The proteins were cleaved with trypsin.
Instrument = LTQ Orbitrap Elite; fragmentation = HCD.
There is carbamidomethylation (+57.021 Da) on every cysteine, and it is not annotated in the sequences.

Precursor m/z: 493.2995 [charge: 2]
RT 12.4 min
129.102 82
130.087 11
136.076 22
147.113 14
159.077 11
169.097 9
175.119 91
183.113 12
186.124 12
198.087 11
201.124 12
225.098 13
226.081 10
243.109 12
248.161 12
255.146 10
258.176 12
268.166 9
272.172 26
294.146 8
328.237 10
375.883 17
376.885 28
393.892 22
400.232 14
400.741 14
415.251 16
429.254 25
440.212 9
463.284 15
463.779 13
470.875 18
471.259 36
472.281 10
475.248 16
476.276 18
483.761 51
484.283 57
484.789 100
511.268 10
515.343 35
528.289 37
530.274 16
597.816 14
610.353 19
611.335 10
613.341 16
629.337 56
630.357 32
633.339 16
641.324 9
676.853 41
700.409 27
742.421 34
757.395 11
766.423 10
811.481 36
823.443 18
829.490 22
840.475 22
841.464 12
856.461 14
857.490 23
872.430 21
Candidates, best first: {"KGAVDAIRR": 0.99}
Molecular formula: C41H76N16O12 | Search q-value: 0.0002 | Measured neutral mass: 984.584 Da | Residues the ladder does not order: A3-D5, A6-R8
Ions assigned:
| m/z | ion |
|---|---|
| 484.789 | precursor-17(2+) |
| 175.119 | y1 |
| 471.259 | b5 |
| 811.481 | b8 |
| 515.343 | y4 |
| 429.254 | y8(2+) |
| 857.490 | y8 |
| 840.475 | y8-17 |
| 613.341 | y5-17 |
| 400.741 | y7(2+) |
| 186.124 | b2 |
| 258.176 | y4(2+) |
| 169.097 | b2-17 |